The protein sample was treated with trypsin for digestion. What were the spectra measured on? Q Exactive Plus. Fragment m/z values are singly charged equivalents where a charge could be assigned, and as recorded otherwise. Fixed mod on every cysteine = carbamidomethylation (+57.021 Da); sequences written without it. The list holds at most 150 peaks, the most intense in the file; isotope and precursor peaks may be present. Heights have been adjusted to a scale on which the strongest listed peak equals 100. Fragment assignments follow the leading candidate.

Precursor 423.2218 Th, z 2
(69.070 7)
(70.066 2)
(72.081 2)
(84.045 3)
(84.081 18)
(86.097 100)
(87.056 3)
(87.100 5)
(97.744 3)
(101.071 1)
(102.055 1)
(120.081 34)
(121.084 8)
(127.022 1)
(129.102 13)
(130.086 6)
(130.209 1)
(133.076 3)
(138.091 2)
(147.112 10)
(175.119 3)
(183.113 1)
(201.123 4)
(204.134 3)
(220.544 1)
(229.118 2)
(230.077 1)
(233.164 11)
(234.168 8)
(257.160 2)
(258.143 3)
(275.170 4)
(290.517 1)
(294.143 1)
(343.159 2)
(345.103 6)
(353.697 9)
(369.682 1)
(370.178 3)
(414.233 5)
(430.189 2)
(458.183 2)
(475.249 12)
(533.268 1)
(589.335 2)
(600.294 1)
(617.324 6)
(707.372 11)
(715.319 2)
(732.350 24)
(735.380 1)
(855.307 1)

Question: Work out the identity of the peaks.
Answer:
84.045 → immonium Q-NH3
84.081 → immonium K-NH3
86.097 → immonium L/I
87.056 → immonium N
87.100 → immonium L/I 13C
101.071 → immonium Q
129.102 → y1-H2O+
130.086 → y1-NH3+
147.112 → y1+
201.123 → a2+
229.118 → b2+
230.077 → internal DN
257.160 → y2-H2O+
258.143 → y2-NH3+
275.170 → y2+
343.159 → internal DNL
345.103 → internal DDN
430.189 → a4+
458.183 → b4+
600.294 → y5-NH3+
617.324 → y5+
715.319 → y6-NH3+
732.350 → y6+

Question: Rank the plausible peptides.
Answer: IDDNLQK
How sure: probable

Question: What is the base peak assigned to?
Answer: The peak at m/z 86.097 comes from immonium L/I, that is, the immonium ion of leucine or isoleucine.

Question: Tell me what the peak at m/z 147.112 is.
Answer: You are looking at y1+ at m/z 147.112, which corresponds to the last residue (K), charge 1+.

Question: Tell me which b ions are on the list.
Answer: b2 and b4.

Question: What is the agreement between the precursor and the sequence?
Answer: Calculated m/z 423.2218 implies an error of 0.0 ppm.